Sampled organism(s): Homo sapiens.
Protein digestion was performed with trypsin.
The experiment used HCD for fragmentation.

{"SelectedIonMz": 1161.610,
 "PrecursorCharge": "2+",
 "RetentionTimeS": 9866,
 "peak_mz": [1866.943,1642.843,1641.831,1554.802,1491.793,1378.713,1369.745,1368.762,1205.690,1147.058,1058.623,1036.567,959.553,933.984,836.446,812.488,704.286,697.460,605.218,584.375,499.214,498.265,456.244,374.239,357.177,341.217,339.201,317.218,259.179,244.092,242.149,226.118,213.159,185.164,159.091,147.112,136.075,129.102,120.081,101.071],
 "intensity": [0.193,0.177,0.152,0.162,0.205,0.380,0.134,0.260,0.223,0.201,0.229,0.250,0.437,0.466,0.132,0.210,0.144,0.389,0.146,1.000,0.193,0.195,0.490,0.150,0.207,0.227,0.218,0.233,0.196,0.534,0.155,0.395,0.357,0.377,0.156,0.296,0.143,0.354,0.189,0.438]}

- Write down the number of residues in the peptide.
  A total of 20 residues.

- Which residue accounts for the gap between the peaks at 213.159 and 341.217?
  Observed difference: 128.058. Matching residue: glutamine (Q). Residue mass: 128.059.

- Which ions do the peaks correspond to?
  147.11 = y1, 374.24 = y3, 584.38 = y5, 697.46 = y6, 812.49 = y7, 959.55 = y8, 1058.62 = y9, 1205.69 = y10, 1368.76 = y11, 933.98 = y16++, 213.16 = b2, 341.22 = b3, 456.24 = b4, 129.10 = y1-H2O, 185.16 = a2, 226.12 = internal PQ, 242.15 = internal LQ, 244.09 = internal QD, 339.20 = internal PLQ, 357.18 = internal LQD, 499.21 = internal PQSGE, 101.07 = immonium Q, 120.08 = immonium F, 136.08 = immonium Y

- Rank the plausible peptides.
  VLQDPQSGEYFVFDLPLQVK, 99%

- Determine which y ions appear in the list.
  y1, y3, y5, y6, y7, y8, y9, y10, y11 and y16.

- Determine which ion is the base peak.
  At m/z 584.375: y5, corresponding to the last 5 residues (PLQVK), charge 1+.